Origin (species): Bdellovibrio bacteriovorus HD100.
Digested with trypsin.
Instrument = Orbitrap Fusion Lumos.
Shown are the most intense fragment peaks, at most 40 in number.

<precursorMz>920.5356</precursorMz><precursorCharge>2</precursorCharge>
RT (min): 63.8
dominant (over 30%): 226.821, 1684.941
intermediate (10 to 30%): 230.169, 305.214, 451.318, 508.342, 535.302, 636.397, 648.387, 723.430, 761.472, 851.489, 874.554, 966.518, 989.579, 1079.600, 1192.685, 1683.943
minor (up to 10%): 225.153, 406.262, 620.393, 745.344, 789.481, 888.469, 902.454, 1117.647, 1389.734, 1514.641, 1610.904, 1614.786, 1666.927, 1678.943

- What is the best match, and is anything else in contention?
  (+304.21)-TEILLDQSQGK(+304.21) - 99%

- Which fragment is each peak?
  451.318,y1
508.342,y2
636.397,y3
723.430,y4
851.489,y5
966.518,y6
1079.600,y7
1192.685,y8
406.262,b1
535.302,b2
648.387,b3
761.472,b4
874.554,b5
989.579,b6
1117.647,b7
1389.734,b10
620.393,a3
305.214,tag ion

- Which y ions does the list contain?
  y1, y2, y3, y4, y5, y6, y7 and y8.

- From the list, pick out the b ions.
  b1, b2, b3, b4, b5, b6, b7 and b10.